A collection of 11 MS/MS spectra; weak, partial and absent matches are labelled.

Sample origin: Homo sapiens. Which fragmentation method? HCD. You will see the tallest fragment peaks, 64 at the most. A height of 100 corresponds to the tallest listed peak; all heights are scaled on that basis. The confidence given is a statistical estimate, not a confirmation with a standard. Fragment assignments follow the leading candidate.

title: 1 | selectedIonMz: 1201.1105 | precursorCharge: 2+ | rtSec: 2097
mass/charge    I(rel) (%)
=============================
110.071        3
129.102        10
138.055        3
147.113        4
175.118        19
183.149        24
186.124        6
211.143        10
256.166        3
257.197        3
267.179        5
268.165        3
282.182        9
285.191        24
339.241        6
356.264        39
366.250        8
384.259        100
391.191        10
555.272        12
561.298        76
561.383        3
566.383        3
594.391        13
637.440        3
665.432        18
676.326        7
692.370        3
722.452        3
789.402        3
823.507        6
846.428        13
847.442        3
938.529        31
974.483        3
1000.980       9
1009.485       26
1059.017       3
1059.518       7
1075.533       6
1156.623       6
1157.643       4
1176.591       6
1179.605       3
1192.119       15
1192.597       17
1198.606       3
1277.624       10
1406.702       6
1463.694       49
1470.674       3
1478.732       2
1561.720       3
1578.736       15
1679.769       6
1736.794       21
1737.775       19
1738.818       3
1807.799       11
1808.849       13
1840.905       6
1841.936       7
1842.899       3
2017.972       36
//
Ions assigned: y1 +R at 175.12 | y3 +SE at 391.19 | y5 +GL at 561.30 | y6 +D at 676.33 | y7 +L at 789.40 | y8 +G at 846.43 | y9 +Q at 974.48 | y10 +T at 1075.53 | y11 +T at 1176.59 | y12 +T at 1277.62 | y14 +GE at 1463.69 | y15 +D at 1578.74 | y16 +T at 1679.77 | y17 +G at 1736.79 | y18 +A at 1807.80 | y20 +PL at 2017.97 | y20^2+ at 1009.49 | y21^2+ +V at 1059.02 | b2 +KG at 186.12 | b3 +V at 285.19 | b4 +V at 384.26 | b6 +PL at 594.39 | b7 +A at 665.43 | b8 +G at 722.45 | b9 +T at 823.51 | b10 +D at 938.53 | b19 at 1840.91 | y20-17^2+ at 1000.98 | b3-18 at 267.18 | b3-17 at 268.17 | b4-18 at 366.25 | a3 at 257.20 | a4 at 356.26 | a7 at 637.44 | precursor-18^2+ at 1192.12 | precursor-17^2+ at 1192.60 | int PL-28 at 183.15 | int PL at 211.14 | int GVV at 256.17 | int PLA at 282.18 | int PLAGTD at 555.27 | y21^2+ isotope at 1059.52
Call: KGVVPLAGTDGETTTQGLDGLSER (0.99)
Modifications: none | Precursor error: -2.8 ppm | Species: Homo sapiens | Precursor neutral mass: 2400.206 Da

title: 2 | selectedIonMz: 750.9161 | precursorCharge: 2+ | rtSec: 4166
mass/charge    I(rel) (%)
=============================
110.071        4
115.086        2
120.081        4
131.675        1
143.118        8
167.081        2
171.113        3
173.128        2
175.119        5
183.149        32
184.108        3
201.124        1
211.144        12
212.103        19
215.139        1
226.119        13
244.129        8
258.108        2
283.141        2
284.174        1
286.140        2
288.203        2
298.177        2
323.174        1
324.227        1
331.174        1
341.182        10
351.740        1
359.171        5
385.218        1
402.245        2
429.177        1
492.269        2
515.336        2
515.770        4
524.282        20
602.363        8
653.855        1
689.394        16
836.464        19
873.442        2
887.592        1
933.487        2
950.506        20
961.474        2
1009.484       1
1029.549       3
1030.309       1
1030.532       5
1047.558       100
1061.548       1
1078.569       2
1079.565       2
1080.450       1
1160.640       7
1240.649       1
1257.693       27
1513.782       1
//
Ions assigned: y1 +R at 175.12 | y2 +L at 288.20 | y3 +N at 402.25 | y5 +SL at 602.36 | y6 +S at 689.39 | y7 +F at 836.46 | y8 +N at 950.51 | y9 +P at 1047.56 | y9^2+ at 524.28 | y10 +L at 1160.64 | y11 +P at 1257.69 | b2 +[+43.0058]-SL at 244.13 | b3 +P at 341.18 | y3-17 at 385.22 | y8-17 at 933.49 | y9-18 at 1029.55 | y9-17 at 1030.53 | y9-17^2+ at 515.77 | b2-18 at 226.12 | b3-18 at 323.17 | int SL-28 at 173.13 | int LP-28 at 183.15 | int PN-28 at 184.11 | int SL at 201.12 | int LP at 211.14 | int PN at 212.10 | int LPL at 324.23 | int PNF at 359.17 | F immonium at 120.08
Call: [+43.0058]-SLPLPNFSSLNLR (0.99)
Modifications: carbamylation on the N-terminus | Precursor error: +5.3 ppm | Species: Homo sapiens | Precursor neutral mass: 1499.818 Da

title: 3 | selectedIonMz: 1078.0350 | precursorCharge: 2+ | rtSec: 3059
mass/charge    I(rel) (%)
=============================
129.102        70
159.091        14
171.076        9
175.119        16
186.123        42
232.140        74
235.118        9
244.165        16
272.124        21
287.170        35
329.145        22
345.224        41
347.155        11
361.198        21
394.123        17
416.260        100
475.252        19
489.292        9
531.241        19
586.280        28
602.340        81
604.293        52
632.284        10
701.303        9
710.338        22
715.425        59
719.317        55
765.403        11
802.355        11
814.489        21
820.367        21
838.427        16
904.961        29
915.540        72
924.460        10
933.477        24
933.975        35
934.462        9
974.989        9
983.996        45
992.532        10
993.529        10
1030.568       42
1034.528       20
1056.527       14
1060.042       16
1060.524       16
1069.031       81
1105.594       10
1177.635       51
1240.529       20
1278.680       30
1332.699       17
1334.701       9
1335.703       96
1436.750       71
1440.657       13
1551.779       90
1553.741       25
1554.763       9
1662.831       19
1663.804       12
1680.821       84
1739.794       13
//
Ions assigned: y1 +R at 175.12 | y2 +G at 232.14 | y3 +I at 345.22 | y4 +A at 416.26 | y5 +W at 602.34 | y6 +L at 715.43 | y7 +V at 814.49 | y8 +T at 915.54 | y9 +D at 1030.57 | y10 +F at 1177.64 | y11 +T at 1278.68 | y12 +G at 1335.70 | y13 +T at 1436.75 | y14 +D at 1551.78 | y15 +E at 1680.82 | y16^2+ +K at 904.96 | y17^2+ +G at 933.48 | y18^2+ +T at 984.00 | y19^2+ +T at 1034.53 | b4 at 347.16 | b5 +K at 475.25 | b6 +E at 604.29 | b7 +D at 719.32 | b8 +T at 820.37 | b12 at 1240.53 | b14 +TV at 1440.66 | b15 +L at 1553.74 | y15-17 at 1663.80 | y17-18^2+ at 924.46 | y18-18^2+ at 974.99 | b2-18 at 171.08 | b3-18 at 272.12 | b4-18 at 329.15 | b6-18 at 586.28 | b7-18 at 701.30 | b8-18 at 802.36 | precursor-18^2+ at 1069.03 | int GK at 186.12 | int TGK at 287.17 | W immonium at 159.09 | y17^2+ isotope at 933.98
Call: STTGKEDTGTFDTVLWAIGR (0.99)
Modifications: none | Precursor error: -1.8 ppm | Species: Homo sapiens | Precursor neutral mass: 2154.055 Da

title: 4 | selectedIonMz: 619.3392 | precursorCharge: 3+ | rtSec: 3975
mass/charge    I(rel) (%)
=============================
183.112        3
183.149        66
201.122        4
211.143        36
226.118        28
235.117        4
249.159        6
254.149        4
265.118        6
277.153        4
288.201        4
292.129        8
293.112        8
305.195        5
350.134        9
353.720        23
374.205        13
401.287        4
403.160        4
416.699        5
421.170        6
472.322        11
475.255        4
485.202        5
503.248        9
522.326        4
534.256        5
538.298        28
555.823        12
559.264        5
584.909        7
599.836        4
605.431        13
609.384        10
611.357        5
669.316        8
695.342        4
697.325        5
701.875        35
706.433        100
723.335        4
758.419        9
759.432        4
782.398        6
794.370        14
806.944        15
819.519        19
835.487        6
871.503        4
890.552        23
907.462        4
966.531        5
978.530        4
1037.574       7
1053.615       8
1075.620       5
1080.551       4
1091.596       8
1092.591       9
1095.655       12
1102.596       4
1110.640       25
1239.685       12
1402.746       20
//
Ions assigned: y2 +LR at 288.20 | y3 +I at 401.29 | y4 +A at 472.32 | y5 +H at 609.38 | y5^2+ at 305.20 | y6 +P at 706.43 | y6^2+ at 353.72 | y7 +L at 819.52 | y8 +A at 890.55 | y9 +Y at 1053.62 | y10 +G at 1110.64 | y10^2+ at 555.82 | y11 +E at 1239.69 | y12 +Y at 1402.75 | y12^2+ at 701.88 | y13^2+ +I at 758.42 | y14^2+ +P at 806.94 | y14^3+ at 538.30 | b2-18 at 226.12 | int PI-28 at 183.15 | int PI at 211.14 | int PH at 235.12 | int IY-28 at 249.16 | int YE-28 at 265.12 | int IY at 277.15 | int GYA at 292.13 | int YE at 293.11 | int YEG at 350.13 | int PIY at 374.21 | int EGYA at 421.17 | int PIYE at 503.25 | int PIYEGY at 723.34
Call: [+43.0058]-TVPIYEGYALPHAILR (0.99)
Modifications: carbamylation on the N-terminus | Precursor error: -1.9 ppm | Precursor neutral mass: 1854.996 Da

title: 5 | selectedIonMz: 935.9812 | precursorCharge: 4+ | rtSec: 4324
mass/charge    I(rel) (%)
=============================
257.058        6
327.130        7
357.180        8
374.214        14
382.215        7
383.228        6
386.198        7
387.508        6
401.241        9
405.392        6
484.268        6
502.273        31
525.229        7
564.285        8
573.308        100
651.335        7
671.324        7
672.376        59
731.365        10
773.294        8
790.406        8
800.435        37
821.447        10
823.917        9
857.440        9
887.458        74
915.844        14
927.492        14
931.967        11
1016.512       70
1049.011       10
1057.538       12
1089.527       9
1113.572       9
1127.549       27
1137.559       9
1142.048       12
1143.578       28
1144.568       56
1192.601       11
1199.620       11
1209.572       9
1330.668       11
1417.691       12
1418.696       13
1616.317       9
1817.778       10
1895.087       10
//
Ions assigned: y3 +QAR at 374.21 | y4 +Q at 502.27 | y5 +A at 573.31 | y6 +V at 672.38 | y7 +Q at 800.44 | y8 +S at 887.46 | y9 +E at 1016.51 | y10 +Q at 1144.57 | y12 +SV at 1330.67 | y13 +S at 1417.69 | b4 at 401.24 | y10-17 at 1127.55 | b4-18 at 383.23 | b26-17^2+ at 1418.70
Call: SLLSFMQGYMKHATKTAKDALSSVQESQVAQQAR with an M+1 precursor (0.90)
Modifications: none | Species: Homo sapiens | Precursor neutral mass: 3739.896 Da (M+1 peak)

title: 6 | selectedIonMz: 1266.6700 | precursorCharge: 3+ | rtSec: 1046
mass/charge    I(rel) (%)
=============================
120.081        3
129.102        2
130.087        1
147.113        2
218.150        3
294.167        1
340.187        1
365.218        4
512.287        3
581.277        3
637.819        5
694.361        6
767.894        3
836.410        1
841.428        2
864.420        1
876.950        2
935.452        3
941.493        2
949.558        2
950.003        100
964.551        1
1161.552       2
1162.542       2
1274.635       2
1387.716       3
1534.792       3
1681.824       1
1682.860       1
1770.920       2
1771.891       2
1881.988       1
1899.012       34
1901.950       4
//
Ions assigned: y1 +K at 147.11 | y2 +A at 218.15 | y3 +F at 365.22 | y4 +F at 512.29 | y8 at 964.55 | b15 at 1899.01 | b15^2+ at 950.00 | y1-18 at 129.10 | y1-17 at 130.09 | b15-17 at 1881.99 | b15-17^2+ at 941.49 | int RH at 294.17 | int PEL at 340.19 | F immonium at 120.08
Call: NEETFLKKYLYEIARRHPYFYAPELLFFAK with an M+1 precursor (0.60)
Precursor neutral mass: 3796.988 Da (M+1 peak)

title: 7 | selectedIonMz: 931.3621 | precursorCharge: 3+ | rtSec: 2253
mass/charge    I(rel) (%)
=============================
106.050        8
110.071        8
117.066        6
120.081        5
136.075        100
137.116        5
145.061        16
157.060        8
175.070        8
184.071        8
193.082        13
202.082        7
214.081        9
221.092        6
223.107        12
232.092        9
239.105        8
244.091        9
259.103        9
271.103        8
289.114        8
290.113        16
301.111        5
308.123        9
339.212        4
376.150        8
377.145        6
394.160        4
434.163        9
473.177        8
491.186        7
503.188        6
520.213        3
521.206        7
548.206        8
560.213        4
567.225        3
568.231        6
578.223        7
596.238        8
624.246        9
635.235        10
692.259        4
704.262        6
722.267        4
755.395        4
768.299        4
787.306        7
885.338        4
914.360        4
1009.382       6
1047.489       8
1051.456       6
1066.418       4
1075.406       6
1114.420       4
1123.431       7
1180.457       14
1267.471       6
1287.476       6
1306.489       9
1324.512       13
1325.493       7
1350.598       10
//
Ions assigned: y1 +S at 106.05 | y2 +S at 193.08 | y5 +GSG at 394.16 | y12 at 1009.38 | y13 +G at 1066.42 | y14 +G at 1123.43 | y15 +G at 1180.46 | y16 +S at 1267.47 | y17 +G at 1324.51 | b2 +GS at 145.06 | b3 +Y at 308.12 | y2-18 at 175.07 | y3-18 at 232.09 | y5-18 at 376.15 | y17-18 at 1306.49 | b3-18 at 290.11 | b5-18 at 434.16 | b6-18 at 491.19 | b7-18 at 548.21 | b8-18 at 635.24 | b9-18 at 722.27 | b10-18 at 885.34 | b16-18 at 1287.48 | a2 at 117.07 | int GSG-18 at 184.07 | int GSG at 202.08 | int YG at 221.09 | int GSGG at 259.10 | int SGGS at 289.11 | H immonium at 110.07 | Y immonium at 136.08
Call: GSYGSGGSSYGSGGGSYGSGGGGGGHGSYGSGSS (0.90)
Modifications: none | Precursor error: +1.1 ppm | Species: Homo sapiens | Precursor neutral mass: 2791.064 Da

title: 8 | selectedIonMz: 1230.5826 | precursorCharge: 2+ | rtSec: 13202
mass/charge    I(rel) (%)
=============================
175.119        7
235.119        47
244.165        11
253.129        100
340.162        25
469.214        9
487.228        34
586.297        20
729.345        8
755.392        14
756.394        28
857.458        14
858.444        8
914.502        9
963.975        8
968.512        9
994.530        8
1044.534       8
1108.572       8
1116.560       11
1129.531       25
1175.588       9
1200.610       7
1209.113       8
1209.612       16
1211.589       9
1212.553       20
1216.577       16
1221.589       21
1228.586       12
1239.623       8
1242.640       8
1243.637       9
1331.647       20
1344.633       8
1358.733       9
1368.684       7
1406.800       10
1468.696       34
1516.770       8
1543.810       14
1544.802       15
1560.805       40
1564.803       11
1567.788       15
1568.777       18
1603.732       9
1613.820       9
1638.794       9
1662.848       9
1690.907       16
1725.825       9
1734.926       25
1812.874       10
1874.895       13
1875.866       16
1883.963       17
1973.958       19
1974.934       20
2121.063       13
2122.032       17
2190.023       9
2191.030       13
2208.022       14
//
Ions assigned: y2 +PH at 253.13 | y3 +S at 340.16 | y4 +F at 487.23 | y5 +V at 586.30 | y7 +GL at 756.39 | y8 +T at 857.46 | y10 +C[+57.0215]V at 1116.56 | y12 +SQ at 1331.65 | y13 +H at 1468.70 | y14 +V at 1567.79 | y15 +A at 1638.79 | y16 +S at 1725.83 | y17 +S at 1812.87 | b11 at 1129.53 | b12 +S at 1216.58 | b13 +Q at 1344.63 | b15 +C[+57.0215]V at 1603.73 | b18 +TGL at 1874.90 | b19 +V at 1973.96 | b21 +FS at 2208.02 | y2-18 at 235.12 | y4-18 at 469.21 | b21-18 at 2190.02 | b21-17 at 2191.03 | precursor-18^2+ at 1221.59
Call: STSC[+57.0215]VLSSAVHSQC[+57.0215]VTGLVFSPH (0.99)
Modifications: carbamidomethylation on C4 and carbamidomethylation on C14 | Precursor error: -2.7 ppm | Species: Homo sapiens | Precursor neutral mass: 2459.151 Da

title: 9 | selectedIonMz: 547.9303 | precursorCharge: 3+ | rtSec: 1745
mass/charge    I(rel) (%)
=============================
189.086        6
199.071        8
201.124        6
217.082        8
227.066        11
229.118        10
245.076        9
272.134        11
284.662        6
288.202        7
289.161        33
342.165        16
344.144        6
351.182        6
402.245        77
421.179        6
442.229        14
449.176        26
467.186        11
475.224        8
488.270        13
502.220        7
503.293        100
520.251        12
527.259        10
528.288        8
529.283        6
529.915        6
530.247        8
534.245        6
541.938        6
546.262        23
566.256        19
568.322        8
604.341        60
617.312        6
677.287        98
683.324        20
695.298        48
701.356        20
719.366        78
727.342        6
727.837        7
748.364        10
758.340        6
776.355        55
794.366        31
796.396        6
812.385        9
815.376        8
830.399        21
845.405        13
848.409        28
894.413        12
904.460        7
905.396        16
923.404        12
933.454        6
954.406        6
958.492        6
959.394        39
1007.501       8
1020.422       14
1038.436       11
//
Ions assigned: y2 +NR at 289.16 | y3 +L at 402.25 | y4 +T at 503.29 | y5 +T at 604.34 | y6 +D at 719.37 | y7 +E at 848.41 | b4 at 467.19 | b5 +V at 566.26 | b6 +E at 695.30 | b7 +V at 794.37 | b8 +E at 923.40 | b9 +D at 1038.44 | y2-17 at 272.13 | y6-18 at 701.36 | y6-18^2+ at 351.18 | y7-18 at 830.40 | y9-17^2+ at 530.25 | b4-18 at 449.18 | b6-18 at 677.29 | b7-18 at 776.36 | b8-18 at 905.40 | b9-18 at 1020.42 | int DT-28 at 189.09 | int DT-18 at 199.07 | int VE-28 at 201.12 | int DT at 217.08 | int ED-18 at 227.07 | int VE at 229.12 | int ED at 245.08 | int VED at 344.14
Call: EAEHVEVEDTTLNR (0.99)
Modifications: none | Precursor error: +3.0 ppm | Species: Homo sapiens | Precursor neutral mass: 1640.769 Da

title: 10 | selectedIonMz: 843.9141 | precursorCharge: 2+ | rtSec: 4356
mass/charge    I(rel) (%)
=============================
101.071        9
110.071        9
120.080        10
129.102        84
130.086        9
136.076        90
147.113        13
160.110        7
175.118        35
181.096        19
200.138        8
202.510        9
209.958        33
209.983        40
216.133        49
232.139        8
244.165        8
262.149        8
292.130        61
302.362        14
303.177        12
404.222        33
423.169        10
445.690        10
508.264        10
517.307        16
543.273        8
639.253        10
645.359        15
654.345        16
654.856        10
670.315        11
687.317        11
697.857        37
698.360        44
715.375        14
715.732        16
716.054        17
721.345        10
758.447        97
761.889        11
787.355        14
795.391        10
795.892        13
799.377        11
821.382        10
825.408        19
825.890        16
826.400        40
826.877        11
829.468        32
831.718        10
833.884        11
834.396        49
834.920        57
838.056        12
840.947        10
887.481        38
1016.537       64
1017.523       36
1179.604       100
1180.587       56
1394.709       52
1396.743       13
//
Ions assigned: y1 +R at 175.12 | y2 +G at 232.14 | y3 +A at 303.18 | y4 +T at 404.22 | y5 +I at 517.31 | y6 +Q at 645.36 | y7 +L at 758.45 | y8 +E at 887.48 | y9 +E at 1016.54 | y10 +Y at 1179.60 | y11^2+ +K at 654.35 | y12 +S at 1394.71 | y12^2+ at 697.86 | y13^2+ +Q at 761.89 | b2 +YQ at 292.13 | b5 +SKY at 670.32 | b6 +E at 799.38 | precursor-17^2+ at 834.92 | int SK at 216.13 | Q immonium at 101.07 | Y immonium at 136.08 | y12^2+ isotope at 698.36
Call: YQSKYEELQITAGR with an M+1 precursor (0.90)
Modifications: none | Species: Homo sapiens | Precursor neutral mass: 1685.814 Da (M+1 peak)

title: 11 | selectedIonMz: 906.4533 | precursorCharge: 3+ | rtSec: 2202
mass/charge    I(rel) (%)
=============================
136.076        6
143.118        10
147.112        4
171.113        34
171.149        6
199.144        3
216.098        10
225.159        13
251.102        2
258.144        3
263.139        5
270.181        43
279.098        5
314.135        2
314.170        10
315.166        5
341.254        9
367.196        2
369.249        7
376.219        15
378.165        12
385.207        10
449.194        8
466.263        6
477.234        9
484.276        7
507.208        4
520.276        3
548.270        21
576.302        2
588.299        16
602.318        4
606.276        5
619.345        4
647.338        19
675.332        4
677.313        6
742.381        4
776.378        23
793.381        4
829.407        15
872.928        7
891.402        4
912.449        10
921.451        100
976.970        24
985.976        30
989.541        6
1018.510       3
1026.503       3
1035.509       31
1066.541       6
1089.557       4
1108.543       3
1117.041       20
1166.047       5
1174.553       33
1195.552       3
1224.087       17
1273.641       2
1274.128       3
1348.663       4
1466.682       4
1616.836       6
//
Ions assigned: y24^2+ at 1274.13 | b2 +VA at 171.11 | b3 +V at 270.18 | b4 +V at 369.25 | b5 +D at 484.28 | b6 +Y at 647.34 | y22-18^2+ at 1166.05 | b5-18 at 466.26 | b17-18^2+ at 912.45 | b20-17^2+ at 1026.50 | a2 at 143.12 | a4 at 341.25 | a6 at 619.35 | int GGT at 216.10 | int EPS at 314.14 | int VVD at 314.17 | int VDY at 378.17 | int AVVD at 385.21 | int VVDY at 477.23 | int DYVE at 507.21 | Y immonium at 136.08
Call: VAVVDYVEPSPQGTRWGLGGTC[+57.0215]VNVG (0.60)
Precursor neutral mass: 2716.338 Da